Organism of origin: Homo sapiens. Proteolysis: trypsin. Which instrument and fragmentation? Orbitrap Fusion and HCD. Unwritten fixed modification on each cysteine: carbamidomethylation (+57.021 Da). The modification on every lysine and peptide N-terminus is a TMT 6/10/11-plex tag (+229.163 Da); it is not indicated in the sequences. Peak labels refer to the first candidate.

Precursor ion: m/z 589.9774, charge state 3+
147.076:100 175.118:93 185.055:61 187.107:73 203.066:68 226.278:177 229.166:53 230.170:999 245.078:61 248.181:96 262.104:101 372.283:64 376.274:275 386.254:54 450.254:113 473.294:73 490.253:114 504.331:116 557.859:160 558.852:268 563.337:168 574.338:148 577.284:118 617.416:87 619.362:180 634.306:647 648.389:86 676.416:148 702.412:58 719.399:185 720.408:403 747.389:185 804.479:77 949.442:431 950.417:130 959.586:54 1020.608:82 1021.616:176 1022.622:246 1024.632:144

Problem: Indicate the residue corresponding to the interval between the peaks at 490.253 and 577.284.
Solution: The gap equals 87.031 and corresponds to serine (S), which has a residue mass of 87.032.

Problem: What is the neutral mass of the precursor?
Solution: 1766.910 Da [(m/z − 1.00728) × 3].

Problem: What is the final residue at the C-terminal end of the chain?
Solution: Glutamine, Q.

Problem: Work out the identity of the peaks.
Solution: y1 at 147.076, cleaved tag at 230.170, y2-NH3 at 245.078, y2 at 262.104, b2 at 490.253, TKD internal at 574.338, b3 at 577.284, y3 at 619.362, b4 at 634.306, a5 at 719.399, y4 at 720.408, b5 at 747.389, b7 at 949.442

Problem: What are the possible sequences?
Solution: MESGLSDVTKDQ
Estimated confidence: 99%

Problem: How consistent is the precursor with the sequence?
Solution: Error -1.3 ppm vs. calculated m/z 589.9781.